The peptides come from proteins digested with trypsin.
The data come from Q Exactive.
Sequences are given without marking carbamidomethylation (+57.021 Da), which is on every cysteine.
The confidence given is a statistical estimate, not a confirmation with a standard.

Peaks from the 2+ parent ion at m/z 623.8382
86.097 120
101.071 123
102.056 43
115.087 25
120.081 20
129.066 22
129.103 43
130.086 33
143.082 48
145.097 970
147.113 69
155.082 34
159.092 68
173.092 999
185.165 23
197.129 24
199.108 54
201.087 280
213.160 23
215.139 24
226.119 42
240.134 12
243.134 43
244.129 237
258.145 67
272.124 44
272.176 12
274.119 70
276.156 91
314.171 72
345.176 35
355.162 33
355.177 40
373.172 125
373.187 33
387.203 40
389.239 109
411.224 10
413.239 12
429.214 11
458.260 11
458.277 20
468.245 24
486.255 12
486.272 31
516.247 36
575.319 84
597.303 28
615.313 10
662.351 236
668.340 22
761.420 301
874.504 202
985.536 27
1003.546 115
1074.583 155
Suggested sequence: TAAEIVSWLEK, confident
Molecular formula: C57H91N13O18
Explained intensity: 94%
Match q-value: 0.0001
Ions assigned:
y1: 147.113
y2: 276.156
y3: 389.239
y4: 575.319
y5: 662.351
y6: 761.420
y7: 874.504
y8: 1003.546
y9: 1074.583
b2: 173.092
b3: 244.129
b4: 373.172
b5: 486.255
y1-H2O: 129.103
y1-NH3: 130.086
y2-H2O: 258.145
y8-H2O: 985.536
b2-H2O: 155.082
b3-H2O: 226.119
b4-H2O: 355.162
b5-H2O: 468.245
a2: 145.097
a4: 345.176
a5: 458.260
int AA-CO: 115.087
int AA: 143.082
int IV-CO: 185.165
int AE: 201.087
int IV: 213.160
int EI-CO: 215.139
int EI: 243.134
int AAE: 272.124
int SW: 274.119
int AEI: 314.171
int VSW-H2O: 355.177
int VSW: 373.187
int SWL: 387.203
int AEIV: 413.239
int WLE: 429.214
int IVSW: 486.272
int SWLE: 516.247
Imm-L/I: 86.097
Imm-E: 102.056
Imm-W: 159.092